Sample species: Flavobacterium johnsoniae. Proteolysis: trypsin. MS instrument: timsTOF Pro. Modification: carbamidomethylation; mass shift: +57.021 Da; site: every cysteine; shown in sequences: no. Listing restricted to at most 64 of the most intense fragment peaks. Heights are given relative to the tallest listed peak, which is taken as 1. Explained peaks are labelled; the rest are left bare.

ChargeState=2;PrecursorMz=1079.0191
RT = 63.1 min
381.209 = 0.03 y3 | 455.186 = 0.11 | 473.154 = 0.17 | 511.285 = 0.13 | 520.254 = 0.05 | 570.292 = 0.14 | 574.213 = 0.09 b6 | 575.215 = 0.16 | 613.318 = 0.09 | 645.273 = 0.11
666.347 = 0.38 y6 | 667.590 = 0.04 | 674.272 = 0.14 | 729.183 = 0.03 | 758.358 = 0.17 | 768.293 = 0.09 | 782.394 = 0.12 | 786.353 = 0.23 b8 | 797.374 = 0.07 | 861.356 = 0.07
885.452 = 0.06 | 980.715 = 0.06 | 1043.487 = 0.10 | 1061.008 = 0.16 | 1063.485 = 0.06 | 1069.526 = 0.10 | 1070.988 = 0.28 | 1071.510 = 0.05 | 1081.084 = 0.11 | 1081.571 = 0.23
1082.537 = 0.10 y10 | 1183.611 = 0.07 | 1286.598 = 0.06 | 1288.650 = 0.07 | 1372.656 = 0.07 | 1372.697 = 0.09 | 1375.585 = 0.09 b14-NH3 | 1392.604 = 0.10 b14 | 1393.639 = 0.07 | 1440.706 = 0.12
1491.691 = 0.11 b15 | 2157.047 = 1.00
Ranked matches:
1. TDADGNVISTTTTDVPTSFSK, 0.90
Elemental formula: C90H145N23O38
Error: +5.4 ppm
Explained intensity: 20%
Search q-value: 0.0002
Organism: Flavobacterium johnsoniae
Neutral mass: 2156.024 Da
Stretches of unproven order: T1-N6, V7-I8, S9-T11, T12-D14, P16-S18, F19-K21